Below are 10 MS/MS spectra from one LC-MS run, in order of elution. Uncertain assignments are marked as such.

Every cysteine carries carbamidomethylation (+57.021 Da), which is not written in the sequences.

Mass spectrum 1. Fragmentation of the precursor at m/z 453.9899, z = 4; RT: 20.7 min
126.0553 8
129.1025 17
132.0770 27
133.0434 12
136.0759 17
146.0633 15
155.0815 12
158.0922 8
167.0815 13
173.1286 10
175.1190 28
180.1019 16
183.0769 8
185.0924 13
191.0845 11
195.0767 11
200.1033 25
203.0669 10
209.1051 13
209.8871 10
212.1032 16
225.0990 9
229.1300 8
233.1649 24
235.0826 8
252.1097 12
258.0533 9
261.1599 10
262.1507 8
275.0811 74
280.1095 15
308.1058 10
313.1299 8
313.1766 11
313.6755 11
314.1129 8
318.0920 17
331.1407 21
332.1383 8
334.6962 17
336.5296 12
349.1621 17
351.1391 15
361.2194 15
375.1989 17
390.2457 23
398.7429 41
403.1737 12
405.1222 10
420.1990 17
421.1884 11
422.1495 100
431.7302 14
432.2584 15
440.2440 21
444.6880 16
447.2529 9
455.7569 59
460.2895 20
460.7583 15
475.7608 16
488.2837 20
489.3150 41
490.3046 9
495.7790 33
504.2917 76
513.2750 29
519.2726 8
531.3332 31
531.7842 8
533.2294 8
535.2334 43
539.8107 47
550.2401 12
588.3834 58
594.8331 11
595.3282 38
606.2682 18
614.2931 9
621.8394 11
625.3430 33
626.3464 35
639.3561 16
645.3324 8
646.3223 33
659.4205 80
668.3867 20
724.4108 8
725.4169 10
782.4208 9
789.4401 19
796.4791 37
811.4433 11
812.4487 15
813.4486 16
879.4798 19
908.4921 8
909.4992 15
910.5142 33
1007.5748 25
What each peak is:
422.1495 b3
659.4205 y6
504.2917 y9²⁺
275.0811 b2
588.3834 y5
539.8107 y10²⁺
535.2334 b4
398.7429 y7²⁺
489.3150 y4
595.3282 y11-NH3²⁺
796.4791 y7
495.7790 y9-NH3²⁺
910.5142 y8
1007.5748 y9
200.1033 int. AQ
233.1649 int. FL-CO
390.2457 y3
606.2682 b5
129.1025 y1-H2O
420.1990 int. APNH
349.1621 int. PNH
639.3561 y12²⁺
212.1032 int. PN
280.1095 int. CF-CO
209.1051 int. HA
133.0434 C(cam) immonium
252.1097 int. NH
336.5296 y9³⁺
594.8331 y11-H2O²⁺
421.1884 int. CFL
261.1599 int. FL
405.1222 b3-NH3
308.1058 int. CF
447.2529 y8-NH3²⁺
258.0533 b2-NH3
Proposed peptides: {"NCFLAQAPNHAVVSRK selected as M+1": "99%"}
Elemental formula: C78H126N26O22S
Cleavages seen: 12 of 15
Observed mass: 1811.930 Da (M+1 peak)
Order not shown by the fragments: N1-C2, S14-K16

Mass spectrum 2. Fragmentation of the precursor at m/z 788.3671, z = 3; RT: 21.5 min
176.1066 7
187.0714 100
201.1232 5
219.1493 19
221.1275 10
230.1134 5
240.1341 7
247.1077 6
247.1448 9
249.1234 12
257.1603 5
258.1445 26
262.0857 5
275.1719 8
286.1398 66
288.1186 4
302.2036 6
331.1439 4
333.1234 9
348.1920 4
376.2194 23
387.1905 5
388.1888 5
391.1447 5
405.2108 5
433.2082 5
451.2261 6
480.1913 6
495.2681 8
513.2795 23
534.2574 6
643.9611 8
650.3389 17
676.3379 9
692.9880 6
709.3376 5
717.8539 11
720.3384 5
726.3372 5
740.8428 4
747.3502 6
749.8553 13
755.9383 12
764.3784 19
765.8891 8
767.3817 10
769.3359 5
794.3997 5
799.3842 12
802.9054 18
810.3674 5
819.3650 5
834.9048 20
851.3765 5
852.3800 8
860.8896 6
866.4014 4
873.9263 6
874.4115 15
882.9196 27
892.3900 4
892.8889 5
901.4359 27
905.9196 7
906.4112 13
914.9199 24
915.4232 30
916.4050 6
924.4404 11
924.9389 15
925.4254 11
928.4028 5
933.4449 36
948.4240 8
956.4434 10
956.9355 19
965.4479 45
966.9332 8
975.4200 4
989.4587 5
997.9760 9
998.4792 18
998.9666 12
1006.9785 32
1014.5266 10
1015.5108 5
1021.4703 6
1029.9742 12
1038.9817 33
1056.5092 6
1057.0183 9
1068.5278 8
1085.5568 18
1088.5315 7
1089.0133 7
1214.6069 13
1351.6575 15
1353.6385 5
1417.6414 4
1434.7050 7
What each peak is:
187.0714 b2
286.1398 b3
965.4479 y16²⁺
933.4449 y16-CH4SO²⁺
1038.9817 y17²⁺
1006.9785 y17-CH4SO²⁺
915.4232 y15²⁺ isotope
882.9196 y15-CH4SO²⁺
901.4359 y7
258.1445 a3
914.9199 y15²⁺
376.2194 y3
513.2795 y4
834.9048 y14²⁺
219.1493 int. VF-CO
764.3784 y6
956.9355 y16-NH3²⁺
1085.5568 y9
802.9054 y14-CH4SO²⁺
650.3389 y5
1351.6575 y11
1214.6069 y10
749.8553 y12²⁺
906.4112 y15-NH3²⁺
1029.9742 y17-H2O²⁺
799.3842 y13²⁺
249.1234 int. FT
717.8539 y12-CH4SO²⁺
925.4254 b16²⁺
1014.5266 y8
221.1275 int. FT-CO
956.4434 y16-H2O²⁺
333.1234 int. TCA
247.1448 int. VF
676.3379 y11²⁺
1057.0183 y18-CH4SO²⁺ isotope
495.2681 y4-H2O
275.1719 y2
1068.5278 y9-NH3
1434.7050 y12-CH4SO
1088.5315 y18²⁺
905.9196 y15-H2O²⁺
451.2261 y7²⁺
916.4050 b16-H2O²⁺
692.9880 y17³⁺
534.2574 b5
747.3502 y6-NH3
1056.5092 y18-CH4SO²⁺
480.1913 int. FTCA
262.0857 int. TC
257.1603 y2-H2O
230.1134 int. TQ
433.2082 b4
331.1439 int. CAV
348.1920 int. VFT
740.8428 y12-H2O²⁺
Proposed peptides: {"GEVFTCAVM(ox)HEALHNHHTQK selected as M+1": "99%"}
Elemental formula: C100H152N32O31S2
Cleavages seen: 17 of 19
Observed mass: 2362.079 Da (M+1 peak)
Order not shown by the fragments: G1-E2, Q19-K20

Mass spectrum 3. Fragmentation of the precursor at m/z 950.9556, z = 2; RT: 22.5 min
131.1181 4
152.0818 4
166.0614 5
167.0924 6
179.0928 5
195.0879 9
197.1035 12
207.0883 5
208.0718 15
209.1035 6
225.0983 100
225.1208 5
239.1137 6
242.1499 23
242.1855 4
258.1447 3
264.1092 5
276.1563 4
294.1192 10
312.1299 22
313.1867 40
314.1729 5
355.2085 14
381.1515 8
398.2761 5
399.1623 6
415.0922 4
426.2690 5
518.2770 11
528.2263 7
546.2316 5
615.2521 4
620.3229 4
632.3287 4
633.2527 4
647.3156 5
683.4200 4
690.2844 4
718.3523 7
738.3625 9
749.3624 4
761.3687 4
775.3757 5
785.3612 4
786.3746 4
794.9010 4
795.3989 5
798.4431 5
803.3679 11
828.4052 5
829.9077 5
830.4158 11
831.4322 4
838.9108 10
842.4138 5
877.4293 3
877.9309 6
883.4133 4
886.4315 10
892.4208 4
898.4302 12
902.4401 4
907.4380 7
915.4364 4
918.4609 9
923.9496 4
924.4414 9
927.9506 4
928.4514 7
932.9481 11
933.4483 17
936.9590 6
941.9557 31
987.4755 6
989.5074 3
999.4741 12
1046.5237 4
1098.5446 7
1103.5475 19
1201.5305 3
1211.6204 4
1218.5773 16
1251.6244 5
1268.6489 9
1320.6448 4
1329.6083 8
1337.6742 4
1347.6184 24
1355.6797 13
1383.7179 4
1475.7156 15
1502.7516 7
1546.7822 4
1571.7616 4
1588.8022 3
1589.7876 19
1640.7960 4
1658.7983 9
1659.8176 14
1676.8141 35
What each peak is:
225.0983 b2
1676.8141 y14
941.9557 precursor-H2O²⁺
312.1299 b3
1589.7876 y13
1355.6797 y11
898.4302 y15-H2O²⁺
197.1035 a2
294.1192 b3-H2O
838.9108 y14²⁺
1268.6489 y10
1658.7983 y14-H2O
381.1515 b4-H2O
528.2263 b5-H2O
1502.7516 y12
907.4380 y15²⁺
399.1623 b4
1251.6244 y10-NH3
795.3989 y13²⁺
546.2316 b5
647.3156 b12²⁺
207.0883 b2-H2O
829.9077 y14-H2O²⁺
615.2521 b6-H2O
1571.7616 y13-H2O
1337.6742 y11-H2O
Proposed peptides: {"SHSSFSYLSLSPDKW(diox)K": "35%", "none of these": "65%"}
Observed mass: 1899.897 Da

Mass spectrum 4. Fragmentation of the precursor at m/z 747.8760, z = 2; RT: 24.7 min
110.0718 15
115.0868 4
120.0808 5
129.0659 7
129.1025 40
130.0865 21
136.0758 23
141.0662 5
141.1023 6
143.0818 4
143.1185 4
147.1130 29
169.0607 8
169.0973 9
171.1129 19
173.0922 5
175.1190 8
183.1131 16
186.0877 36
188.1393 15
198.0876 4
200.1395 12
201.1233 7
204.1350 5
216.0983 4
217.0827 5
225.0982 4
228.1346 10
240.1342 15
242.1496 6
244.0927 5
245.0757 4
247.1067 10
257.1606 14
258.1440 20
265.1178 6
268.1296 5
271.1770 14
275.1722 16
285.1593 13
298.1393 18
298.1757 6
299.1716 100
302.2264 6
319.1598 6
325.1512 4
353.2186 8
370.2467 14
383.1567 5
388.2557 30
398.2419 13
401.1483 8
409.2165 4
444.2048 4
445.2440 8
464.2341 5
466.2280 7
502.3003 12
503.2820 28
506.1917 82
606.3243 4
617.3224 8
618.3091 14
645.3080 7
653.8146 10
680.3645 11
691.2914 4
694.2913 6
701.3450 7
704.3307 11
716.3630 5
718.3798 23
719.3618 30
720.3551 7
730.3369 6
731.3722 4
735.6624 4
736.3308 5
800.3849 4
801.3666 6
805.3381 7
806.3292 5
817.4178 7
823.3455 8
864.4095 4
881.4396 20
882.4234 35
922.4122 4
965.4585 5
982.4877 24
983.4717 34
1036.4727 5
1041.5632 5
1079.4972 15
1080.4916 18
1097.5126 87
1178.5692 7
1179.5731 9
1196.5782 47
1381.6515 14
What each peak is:
299.1716 b3
1097.5126 y9
1196.5782 y10
129.1025 y1-H2O
186.0877 int. GQ
882.4234 y7
983.4717 y8
719.3618 y6
388.2557 y3
147.1130 y1
503.2820 y4
136.0758 Y immonium
130.0865 y1-NH3
258.1440 y2-NH3
171.1129 b2
1080.4916 y9-NH3
275.1722 y2
1079.4972 y9-H2O
370.2467 y3-H2O
271.1770 a3
1381.6515 y12
257.1606 y2-H2O
618.3091 y5
398.2419 b4
200.1395 int. QV-CO
653.8146 y11-H2O²⁺
228.1346 int. QV
247.1067 int. TY-H2O
1179.5731 y10-H2O isotope
1178.5692 y10-H2O
701.3450 y6-H2O
242.1496 int. LQ
265.1178 int. TY
965.4585 y8-H2O
217.0827 int. TD
198.0876 int. NT-H2O
143.1185 a2
216.0983 int. NT
864.4095 y7-H2O
Proposed peptides: {"IGQVNTYTDN(deam)LQK": "95%"}
Elemental formula: C64H103N17O24
Cleavages seen: 12 of 12
Observed mass: 1493.737 Da
Order not shown by the fragments: none

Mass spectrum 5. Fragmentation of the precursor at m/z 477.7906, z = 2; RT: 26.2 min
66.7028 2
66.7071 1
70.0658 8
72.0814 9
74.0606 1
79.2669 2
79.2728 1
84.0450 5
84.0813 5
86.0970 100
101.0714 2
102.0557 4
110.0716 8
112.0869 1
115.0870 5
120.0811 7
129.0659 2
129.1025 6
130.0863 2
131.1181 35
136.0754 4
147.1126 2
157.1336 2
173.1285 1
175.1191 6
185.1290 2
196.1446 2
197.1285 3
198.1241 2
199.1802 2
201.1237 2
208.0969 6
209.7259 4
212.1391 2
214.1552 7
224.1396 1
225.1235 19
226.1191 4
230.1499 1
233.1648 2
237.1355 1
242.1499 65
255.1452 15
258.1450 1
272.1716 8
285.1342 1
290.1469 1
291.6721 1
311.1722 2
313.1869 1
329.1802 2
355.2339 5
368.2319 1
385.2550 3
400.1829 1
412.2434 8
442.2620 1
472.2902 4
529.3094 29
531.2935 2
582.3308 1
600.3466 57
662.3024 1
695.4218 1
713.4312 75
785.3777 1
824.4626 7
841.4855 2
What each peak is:
86.0970 L/I immonium
713.4312 y7
242.1499 b2
600.3466 y6
529.3094 y5
225.1235 b2-NH3
255.1452 y2-NH3
272.1716 y2
412.2434 y8-H2O²⁺
70.0658 P immonium
824.4626 y8-NH3
214.1552 a2
175.1191 y1
355.2339 b3
84.0450 Q-NH3 immonium
472.2902 y4
385.2550 y3
201.1237 int. SL
841.4855 y8
101.0714 Q immonium
157.1336 int. IA-CO
329.1802 int. IAGS
185.1290 int. IA
129.0659 int. AG
112.0869 R-NH3 immonium
313.1869 int. QIA
368.2319 y3-NH3
582.3308 y6-H2O
291.6721 y6-H2O²⁺
258.1450 int. GSL
173.1285 int. SL-CO
224.1396 b2-H2O
695.4218 y7-H2O
Proposed peptides: {"LQIAGSLPR": "99%"}
Elemental formula: C42H75N13O12
Cleavages seen: 8 of 8
Observed mass: 953.567 Da
Order not shown by the fragments: none

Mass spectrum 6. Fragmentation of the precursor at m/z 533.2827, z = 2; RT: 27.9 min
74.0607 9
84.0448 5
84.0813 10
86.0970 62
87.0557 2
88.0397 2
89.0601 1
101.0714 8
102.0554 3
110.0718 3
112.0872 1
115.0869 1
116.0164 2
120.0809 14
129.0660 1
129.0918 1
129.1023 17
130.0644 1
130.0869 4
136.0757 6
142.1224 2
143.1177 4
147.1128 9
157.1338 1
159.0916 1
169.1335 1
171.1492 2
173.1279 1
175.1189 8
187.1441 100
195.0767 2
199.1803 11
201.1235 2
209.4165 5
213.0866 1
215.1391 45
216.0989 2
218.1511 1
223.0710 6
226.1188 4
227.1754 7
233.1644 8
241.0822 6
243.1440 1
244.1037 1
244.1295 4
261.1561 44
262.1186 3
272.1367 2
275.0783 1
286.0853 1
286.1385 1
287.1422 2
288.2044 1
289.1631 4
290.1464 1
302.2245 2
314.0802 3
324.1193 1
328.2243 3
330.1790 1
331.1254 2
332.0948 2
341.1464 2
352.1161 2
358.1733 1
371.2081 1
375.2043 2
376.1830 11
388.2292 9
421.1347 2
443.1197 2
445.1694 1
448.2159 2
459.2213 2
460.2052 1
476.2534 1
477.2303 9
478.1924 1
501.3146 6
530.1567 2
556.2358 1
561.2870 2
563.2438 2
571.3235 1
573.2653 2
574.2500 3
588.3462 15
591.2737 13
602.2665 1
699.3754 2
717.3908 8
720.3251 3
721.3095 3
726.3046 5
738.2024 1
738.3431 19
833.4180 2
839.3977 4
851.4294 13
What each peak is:
187.1441 a2
86.0970 L/I immonium
215.1391 b2
738.3431 y6
129.1023 y1-H2O
120.0809 F immonium
591.2737 y5
851.4294 y7
199.1803 int. LI-CO
376.1830 y3
84.0813 K-NH3 immonium
477.2303 y4
147.1128 y1
74.0607 a1
227.1754 int. LI
130.0869 y1-NH3
244.1295 y2-H2O
574.2500 y5-NH3
328.2243 b3
720.3251 y6-H2O
721.3095 y6-NH3
262.1186 int. FN
573.2653 y5-H2O
331.1254 int. TNS(fo)
459.2213 y4-H2O
87.0557 N immonium
833.4180 y7-H2O
216.0989 int. NT
375.2043 int. IFN
358.1733 y3-H2O
571.3235 b5-H2O
460.2052 y4-NH3
476.2534 int. IFNT
445.1694 int. NTNS(fo)
Proposed peptides: {"TLIFNTNS(fo)K": "90%"}
Elemental formula: C47H76N12O16
Cleavages seen: 6 of 8
Observed mass: 1064.551 Da
Order not shown by the fragments: T1-L2, N7-S8

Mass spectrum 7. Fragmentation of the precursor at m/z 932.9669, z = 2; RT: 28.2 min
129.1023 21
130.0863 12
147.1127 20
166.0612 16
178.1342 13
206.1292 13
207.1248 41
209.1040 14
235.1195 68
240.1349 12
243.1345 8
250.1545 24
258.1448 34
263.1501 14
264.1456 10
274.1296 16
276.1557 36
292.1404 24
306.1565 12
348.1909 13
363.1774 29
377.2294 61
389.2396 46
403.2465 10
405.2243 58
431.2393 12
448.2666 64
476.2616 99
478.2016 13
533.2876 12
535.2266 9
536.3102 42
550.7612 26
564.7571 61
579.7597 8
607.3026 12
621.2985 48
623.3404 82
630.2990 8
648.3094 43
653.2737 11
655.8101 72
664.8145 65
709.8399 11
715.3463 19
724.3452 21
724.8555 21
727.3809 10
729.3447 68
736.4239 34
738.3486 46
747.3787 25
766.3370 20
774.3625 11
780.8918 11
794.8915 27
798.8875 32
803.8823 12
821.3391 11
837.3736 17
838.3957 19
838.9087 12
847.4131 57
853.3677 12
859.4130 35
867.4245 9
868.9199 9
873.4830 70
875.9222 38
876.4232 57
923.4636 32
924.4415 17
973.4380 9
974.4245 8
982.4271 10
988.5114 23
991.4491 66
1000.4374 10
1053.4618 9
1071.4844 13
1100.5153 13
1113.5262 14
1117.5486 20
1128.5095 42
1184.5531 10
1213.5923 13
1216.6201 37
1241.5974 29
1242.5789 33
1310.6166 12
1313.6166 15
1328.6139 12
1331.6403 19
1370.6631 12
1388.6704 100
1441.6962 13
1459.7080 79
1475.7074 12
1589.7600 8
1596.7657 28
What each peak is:
1388.6704 y12
476.2616 b5
623.3404 y5
1459.7080 y13
655.8101 b13-H2O²⁺
873.4830 y7
235.1195 int. PH
729.3447 b14-H2O²⁺
991.4491 b10
664.8145 b13²⁺
448.2666 a5
564.7571 b11²⁺
377.2294 a4
405.2243 b4
847.4131 y15²⁺
876.4232 b9
621.2985 b12²⁺
389.2396 y3
738.3486 b14²⁺
648.3094 b7
1128.5095 b11
536.3102 y4
207.1248 int. PH-CO
875.9222 y16²⁺
1216.6201 y10
276.1557 y2
859.4130 b16²⁺
736.4239 y6
258.1448 y2-H2O
798.8875 y14²⁺
923.4636 precursor-H2O²⁺
1241.5974 b12
363.1774 int. GPHA
1596.7657 y14
794.8915 b15²⁺
550.7612 y9-NH3²⁺
747.3787 b8
292.1404 int. GPH
250.1545 b3-H2O
988.5114 y8
129.1023 y1-H2O
1117.5486 y9
147.1127 y1
1331.6403 y11
209.1040 int. HA
1213.5923 a12
1100.5153 a11
348.1909 int. LSF
478.2016 int. PHAGD
1441.6962 y13-H2O
1328.6139 b13
130.0863 y1-NH3
533.2876 b6
1370.6631 y12-H2O
1310.6166 b13-H2O
306.1565 int. PHA
973.4380 b10-H2O
630.2990 b7-H2O
243.1345 int. LE
Proposed peptides: {"LGPHAGDVEDHLSFLEK selected as M+1": "99%"}
Elemental formula: C83H126N22O27
Cleavages seen: 16 of 16
Observed mass: 1863.919 Da (M+1 peak)
Order not shown by the fragments: none

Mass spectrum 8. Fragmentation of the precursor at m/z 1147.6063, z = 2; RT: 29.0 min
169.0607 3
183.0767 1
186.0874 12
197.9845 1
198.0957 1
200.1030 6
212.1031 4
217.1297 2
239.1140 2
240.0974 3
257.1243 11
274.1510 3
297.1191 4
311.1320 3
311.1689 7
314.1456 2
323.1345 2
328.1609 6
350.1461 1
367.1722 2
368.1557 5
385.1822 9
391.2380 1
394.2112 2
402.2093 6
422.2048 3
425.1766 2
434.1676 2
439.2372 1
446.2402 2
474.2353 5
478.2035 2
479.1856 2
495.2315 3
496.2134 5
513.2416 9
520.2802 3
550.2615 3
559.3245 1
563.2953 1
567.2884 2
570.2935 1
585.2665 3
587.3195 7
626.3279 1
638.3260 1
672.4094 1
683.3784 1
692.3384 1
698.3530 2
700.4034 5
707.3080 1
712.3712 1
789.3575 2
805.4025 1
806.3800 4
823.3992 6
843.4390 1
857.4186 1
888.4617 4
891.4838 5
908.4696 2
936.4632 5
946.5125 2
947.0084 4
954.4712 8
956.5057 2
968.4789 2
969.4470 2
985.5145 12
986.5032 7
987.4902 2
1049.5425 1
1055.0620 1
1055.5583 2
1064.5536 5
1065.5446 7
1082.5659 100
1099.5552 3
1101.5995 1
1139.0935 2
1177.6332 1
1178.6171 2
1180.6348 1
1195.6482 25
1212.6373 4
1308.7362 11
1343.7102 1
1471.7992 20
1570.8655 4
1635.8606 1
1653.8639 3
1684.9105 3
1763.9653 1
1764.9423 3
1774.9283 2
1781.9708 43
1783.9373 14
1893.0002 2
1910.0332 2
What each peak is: no ion series assigned
Proposed peptides: not identified
Observed mass: 2293.198 Da

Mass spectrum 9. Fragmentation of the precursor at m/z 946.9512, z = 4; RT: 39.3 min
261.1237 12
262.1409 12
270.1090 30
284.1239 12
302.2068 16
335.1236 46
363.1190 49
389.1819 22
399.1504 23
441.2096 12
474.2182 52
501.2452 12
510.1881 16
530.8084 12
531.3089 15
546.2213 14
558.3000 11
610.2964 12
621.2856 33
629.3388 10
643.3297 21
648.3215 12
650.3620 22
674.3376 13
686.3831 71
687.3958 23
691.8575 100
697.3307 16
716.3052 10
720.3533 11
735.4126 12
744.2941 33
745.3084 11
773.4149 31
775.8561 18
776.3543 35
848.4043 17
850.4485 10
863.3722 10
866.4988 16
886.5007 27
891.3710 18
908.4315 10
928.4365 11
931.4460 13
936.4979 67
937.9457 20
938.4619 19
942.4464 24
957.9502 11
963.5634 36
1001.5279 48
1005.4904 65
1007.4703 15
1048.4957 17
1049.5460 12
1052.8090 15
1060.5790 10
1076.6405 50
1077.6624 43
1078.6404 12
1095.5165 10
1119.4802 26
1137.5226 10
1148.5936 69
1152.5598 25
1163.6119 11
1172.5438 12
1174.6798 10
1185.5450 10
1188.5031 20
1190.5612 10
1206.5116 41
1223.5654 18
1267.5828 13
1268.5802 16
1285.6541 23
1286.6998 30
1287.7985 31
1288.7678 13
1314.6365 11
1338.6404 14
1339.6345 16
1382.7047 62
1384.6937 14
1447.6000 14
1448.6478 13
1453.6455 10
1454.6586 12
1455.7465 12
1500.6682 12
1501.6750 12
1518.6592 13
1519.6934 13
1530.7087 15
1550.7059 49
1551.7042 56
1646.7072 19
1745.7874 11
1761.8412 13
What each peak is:
621.2856 y5
942.4464 precursor-NH3⁴⁺
848.4043 y7
1339.6345 b11
1530.7087 y13
1761.8412 b30²⁺
1172.5438 y20²⁺
501.2452 b4
720.3533 y6
629.3388 b5
1185.5450 b10-NH3
Proposed peptides: {"GKWEKPFEAEHTSVEDFHVDEHTTVQVPMMSR selected as M+1": "85%", "none of these": "15%"}
Elemental formula: C166H247N45O53S2
Cleavages seen: 9 of 31
Observed mass: 3783.776 Da (M+1 peak)
Order not shown by the fragments: G1-E4, P6-H11, S13-V19, D20-V25, P28-M30, S31-R32

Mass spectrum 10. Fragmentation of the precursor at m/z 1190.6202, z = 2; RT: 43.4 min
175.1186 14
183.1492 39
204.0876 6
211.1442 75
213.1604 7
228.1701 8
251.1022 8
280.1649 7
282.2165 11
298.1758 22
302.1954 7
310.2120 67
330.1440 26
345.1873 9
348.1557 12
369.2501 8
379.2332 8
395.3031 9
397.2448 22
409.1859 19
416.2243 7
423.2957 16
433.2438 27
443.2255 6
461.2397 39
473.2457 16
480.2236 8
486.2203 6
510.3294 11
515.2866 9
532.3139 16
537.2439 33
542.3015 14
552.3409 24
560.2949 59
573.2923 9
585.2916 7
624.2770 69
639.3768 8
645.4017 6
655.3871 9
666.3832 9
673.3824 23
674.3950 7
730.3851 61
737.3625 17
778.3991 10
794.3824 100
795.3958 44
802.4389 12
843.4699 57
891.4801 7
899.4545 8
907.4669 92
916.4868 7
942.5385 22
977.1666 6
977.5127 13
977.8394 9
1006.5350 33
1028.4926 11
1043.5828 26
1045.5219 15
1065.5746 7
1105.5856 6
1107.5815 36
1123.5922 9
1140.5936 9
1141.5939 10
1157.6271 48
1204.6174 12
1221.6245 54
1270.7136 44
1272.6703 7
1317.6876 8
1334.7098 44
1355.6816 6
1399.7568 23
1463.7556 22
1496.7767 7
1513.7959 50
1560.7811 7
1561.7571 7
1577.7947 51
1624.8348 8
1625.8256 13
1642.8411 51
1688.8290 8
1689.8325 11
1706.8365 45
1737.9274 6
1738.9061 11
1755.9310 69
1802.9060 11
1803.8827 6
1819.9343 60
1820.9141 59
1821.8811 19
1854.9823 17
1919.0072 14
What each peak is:
794.3824 y8
907.4669 y9
211.1442 int. PL
624.2770 y6
1755.9310 y17-CH4SO
310.2120 int. PLV
730.3851 y8-CH4SO
1819.9343 y17
843.4699 y9-CH4SO
1221.6245 y12
1577.7947 y15
1642.8411 y16-CH4SO
1513.7959 y15-CH4SO
1157.6271 y12-CH4SO
1706.8365 y16
1334.7098 y13
1270.7136 y13-CH4SO
461.2397 b4
183.1492 int. PL-CO
1107.5815 y11
1006.5350 y10
537.2439 y5
433.2438 a4
1043.5828 y11-CH4SO
330.1440 b3-H2O
552.3409 int. PLVLE
1399.7568 y14-CH4SO
942.5385 y10-CH4SO
298.1758 int. SPL
1463.7556 y14
397.2448 int. SPLV
409.1859 y3
737.3625 y7
1854.9823 y18-CH4SO
423.2957 int. PLVL
473.2457 y5-CH4SO
1045.5219 b9
175.1186 y1
1919.0072 y18
542.3015 b5-H2O
1625.8256 b15-NH3
802.4389 b7
348.1557 b3
1028.4926 b9-NH3
1689.8325 y16-H2O isotope
1802.9060 y17-NH3
1141.5939 b10-H2O isotope
1140.5936 b10-H2O
655.3871 b6-H2O
345.1873 y3-CH4SO
666.3832 int. PLVLEN
1688.8290 y16-H2O
480.2236 y4
1317.6876 y13-NH3
251.1022 b2
899.4545 b8-NH3
280.1649 int. SPL-H2O
1560.7811 y15-NH3
213.1604 int. LV
416.2243 y4-CH4SO
916.4868 b8
443.2255 b4-H2O
486.2203 int. LENE
1737.9274 b16-H2O
1355.6816 b12-H2O
Proposed peptides: {"YSPLVLENELNTVLGLSGASM(ox)R selected as M+1": "99%"}
Elemental formula: C103H171N27O35S
Cleavages seen: 19 of 21
Observed mass: 2379.226 Da (M+1 peak)
Order not shown by the fragments: Y1-S2, S20-M21

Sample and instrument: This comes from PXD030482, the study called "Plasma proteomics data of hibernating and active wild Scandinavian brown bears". Derived from Ursus arctos arctos. EDTA plasma denatured with deoxycholate, reduced, alkylated, 50K MWCO filtration, permeate trypsin digested, StageTip desalted; nanoLC (C18, 60 min gradient) Q Exactive HF, data-dependent top-20 HCD, positive mode. Experimental condition: material: blood plasma (EDTA); extract: 50K MWCO filter permeate. The proteins underwent trypsin digestion. Spectra were recorded on Q Exactive HF using HCD fragmentation.